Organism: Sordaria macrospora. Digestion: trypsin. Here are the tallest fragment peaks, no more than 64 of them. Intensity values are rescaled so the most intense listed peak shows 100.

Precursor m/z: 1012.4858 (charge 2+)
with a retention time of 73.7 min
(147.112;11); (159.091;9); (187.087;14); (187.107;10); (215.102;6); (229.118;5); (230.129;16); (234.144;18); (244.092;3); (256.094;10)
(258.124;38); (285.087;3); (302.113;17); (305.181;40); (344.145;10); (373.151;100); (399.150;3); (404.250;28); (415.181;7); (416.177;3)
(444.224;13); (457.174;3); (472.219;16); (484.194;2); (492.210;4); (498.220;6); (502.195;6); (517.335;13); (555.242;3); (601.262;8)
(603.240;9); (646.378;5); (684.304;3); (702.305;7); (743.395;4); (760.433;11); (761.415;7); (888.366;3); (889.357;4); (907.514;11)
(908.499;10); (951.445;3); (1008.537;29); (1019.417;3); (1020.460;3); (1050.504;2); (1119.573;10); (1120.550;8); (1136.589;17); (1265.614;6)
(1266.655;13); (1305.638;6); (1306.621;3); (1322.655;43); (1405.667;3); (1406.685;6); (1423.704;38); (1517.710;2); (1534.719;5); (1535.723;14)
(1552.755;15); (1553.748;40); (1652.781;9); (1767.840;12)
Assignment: AWDVETGEQTFNEIVASK, almost certain, 99%
Molecular formula: C89H134N22O32 | Monoisotopic mass: 2022.9535 Da | Precursor error: +1.8 ppm | Bonds covered: 13 of 17 | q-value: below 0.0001 | Protein match: Beta-mannosidase B (SMACR_01576, A0A8S8ZWR7) | Measured neutral mass: 2022.957 Da | Residues the ladder does not order: A1-W2, G7-E8, T10-N12
Peak assignments: 147.112 -> y1, 234.144 -> y2, 305.181 -> y3, 404.250 -> y4, 517.335 -> y5, 646.378 -> y6, 1008.537 -> y9, 1136.589 -> y10, 1322.655 -> y12, 1423.704 -> y13, 1552.755 -> y14, 258.124 -> b2, 373.151 -> b3, 472.219 -> b4, 601.262 -> b5, 702.305 -> b6, 888.366 -> b8, 743.395 -> y7-NH3, 1119.573 -> y10-NH3, 1305.638 -> y12-NH3, 1406.685 -> y13-NH3, 1534.719 -> y14-H2O, 1535.723 -> y14-NH3, 684.304 -> b6-H2O, 230.129 -> a2, 444.224 -> a4, 187.107 -> int DV-CO, 215.102 -> int DV, 229.118 -> int VE, 244.092 -> int NE, 302.113 -> int WD, 344.145 -> int DVE, 416.177 -> int TGEQ, 492.210 -> int TFNE, 159.091 -> W immonium